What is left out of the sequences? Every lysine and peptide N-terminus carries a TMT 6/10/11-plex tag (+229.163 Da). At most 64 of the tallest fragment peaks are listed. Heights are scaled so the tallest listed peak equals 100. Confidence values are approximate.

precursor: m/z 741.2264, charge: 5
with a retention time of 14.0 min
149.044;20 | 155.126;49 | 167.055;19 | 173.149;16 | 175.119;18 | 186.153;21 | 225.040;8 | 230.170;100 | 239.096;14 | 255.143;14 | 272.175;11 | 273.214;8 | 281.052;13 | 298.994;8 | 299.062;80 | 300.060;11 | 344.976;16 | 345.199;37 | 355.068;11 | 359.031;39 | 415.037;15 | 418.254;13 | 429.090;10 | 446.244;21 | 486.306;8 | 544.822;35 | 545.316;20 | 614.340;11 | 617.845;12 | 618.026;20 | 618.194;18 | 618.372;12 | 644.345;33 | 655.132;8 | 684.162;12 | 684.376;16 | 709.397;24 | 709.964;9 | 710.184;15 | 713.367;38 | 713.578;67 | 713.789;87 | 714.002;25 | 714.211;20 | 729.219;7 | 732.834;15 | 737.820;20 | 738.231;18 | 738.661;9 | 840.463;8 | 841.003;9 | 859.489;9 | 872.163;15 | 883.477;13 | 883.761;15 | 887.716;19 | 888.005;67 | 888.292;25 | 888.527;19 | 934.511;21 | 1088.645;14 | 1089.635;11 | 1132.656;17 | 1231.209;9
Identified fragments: y1 175.119; y2 272.175; y6 644.345; y8 1088.645; y8^2 544.822; b1 345.199; b2 446.244; b4 614.340; b5^2 486.306; b16^3 872.163; y2-NH3 255.143; a2 418.254; prec-NH3^5 737.820; cleaved tag 230.170
Likeliest peptide: DTPAKNAQKSNQNGKDSKPSSTPR - probable
Precursor mass error: +3.3 ppm | Explained intensity: 25% | Backbone bonds with an ion: 8 of 23 | Protein: Nucleophosmin (NPM1, P06748) | Measured neutral mass: 3701.096 Da

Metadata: The study covers Homo sapiens and Rattus norvegicus. Peptides were produced with Arg-C as the protease. Fragment spectra were generated by HCD and measured on Orbitrap Fusion Lumos.